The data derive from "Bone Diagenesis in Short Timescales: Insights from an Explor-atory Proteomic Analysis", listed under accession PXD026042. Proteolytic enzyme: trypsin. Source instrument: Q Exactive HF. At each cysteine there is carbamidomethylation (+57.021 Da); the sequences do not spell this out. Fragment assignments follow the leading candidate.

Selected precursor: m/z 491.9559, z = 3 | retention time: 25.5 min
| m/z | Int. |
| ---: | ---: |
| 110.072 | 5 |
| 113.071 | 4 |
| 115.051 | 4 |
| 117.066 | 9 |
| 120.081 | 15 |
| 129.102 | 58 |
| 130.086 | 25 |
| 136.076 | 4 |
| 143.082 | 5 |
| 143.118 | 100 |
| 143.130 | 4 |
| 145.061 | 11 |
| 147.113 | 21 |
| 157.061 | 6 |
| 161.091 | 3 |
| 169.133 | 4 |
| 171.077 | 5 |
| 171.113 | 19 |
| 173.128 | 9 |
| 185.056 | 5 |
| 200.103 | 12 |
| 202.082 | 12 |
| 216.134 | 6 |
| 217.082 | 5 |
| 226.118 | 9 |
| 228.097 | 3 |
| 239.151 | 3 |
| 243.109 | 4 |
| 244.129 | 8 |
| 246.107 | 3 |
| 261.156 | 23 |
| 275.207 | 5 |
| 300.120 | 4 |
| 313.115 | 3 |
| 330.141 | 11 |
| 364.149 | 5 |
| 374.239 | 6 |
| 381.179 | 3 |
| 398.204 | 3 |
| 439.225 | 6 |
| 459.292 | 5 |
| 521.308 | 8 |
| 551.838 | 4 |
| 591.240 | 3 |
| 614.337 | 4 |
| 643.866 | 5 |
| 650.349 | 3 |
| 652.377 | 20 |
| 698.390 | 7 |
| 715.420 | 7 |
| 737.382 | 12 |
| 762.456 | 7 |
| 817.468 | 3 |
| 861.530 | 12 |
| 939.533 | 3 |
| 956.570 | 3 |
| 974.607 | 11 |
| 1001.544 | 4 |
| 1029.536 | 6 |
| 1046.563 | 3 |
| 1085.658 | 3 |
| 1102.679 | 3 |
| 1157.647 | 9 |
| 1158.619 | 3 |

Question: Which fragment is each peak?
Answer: 147.113 y1+, 275.207 y2+, 459.292 y4+, 762.456 y6+, 861.530 y7+, 974.607 y8+, 1102.679 y9+, 551.838 y9++, 652.377 y11++, 171.113 b2+, 129.102 y1-H2O+, 130.086 y1-NH3+, 643.866 y11-NH3++, 143.118 a2+, 202.082 int. SN, 216.134 int. SK, 243.109 int. NQ, 330.141 int. SNQ, 120.081 F immonium

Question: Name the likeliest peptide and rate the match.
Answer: AVSNQIVRFPSKK
Conf.: 99%
Alternative assignments: none close
Likely co-fragmented peptide: SGTSEFLNK, 2+, precursor 491.75. Ions: 145.061 b2+, 246.107 b3+, 261.156 y2+, 374.239 y3+, 521.308 y4+, 650.349 y5+, 737.382 y6+